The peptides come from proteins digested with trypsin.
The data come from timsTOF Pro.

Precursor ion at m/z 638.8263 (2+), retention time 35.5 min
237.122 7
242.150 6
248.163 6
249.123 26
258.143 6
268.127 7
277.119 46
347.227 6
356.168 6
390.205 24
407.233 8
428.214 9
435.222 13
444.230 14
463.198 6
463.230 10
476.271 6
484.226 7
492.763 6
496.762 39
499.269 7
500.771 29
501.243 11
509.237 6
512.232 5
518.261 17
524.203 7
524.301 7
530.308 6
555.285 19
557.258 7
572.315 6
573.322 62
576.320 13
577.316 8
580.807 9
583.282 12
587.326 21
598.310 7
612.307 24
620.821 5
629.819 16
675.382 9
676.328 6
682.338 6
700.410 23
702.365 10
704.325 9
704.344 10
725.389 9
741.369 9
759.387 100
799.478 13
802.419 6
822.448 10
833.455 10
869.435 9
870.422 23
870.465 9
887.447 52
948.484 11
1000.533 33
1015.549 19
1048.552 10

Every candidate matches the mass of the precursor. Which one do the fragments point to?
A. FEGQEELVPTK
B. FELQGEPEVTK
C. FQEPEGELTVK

FELQGEPEVTK (B). The number of matched b and y ions is 4 for A, 14 for B and 1 for C.

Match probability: 0.99
Fragment assignments: y(7) (759.387), y(5) (573.322), y(8) (887.447), b(2) (277.119), y(9) (1000.533), y(9)^2 (500.771), a(2) (249.123), b(3) (390.205), y(8)-NH3 (870.422), b(4) (518.261), precursor-H2O^2 (629.819), y(8)^2 (444.230), y(8)-H2O^2 (435.222), b(4)-NH3 (501.243), y(6) (702.365), int(ELQG) (428.214), y(7)-H2O (741.369), b(6) (704.325), y(8)-H2O (869.435), a(6) (676.328), int(LQ) (242.150), y(4) (476.271), y(2) (248.163), y(3) (347.227)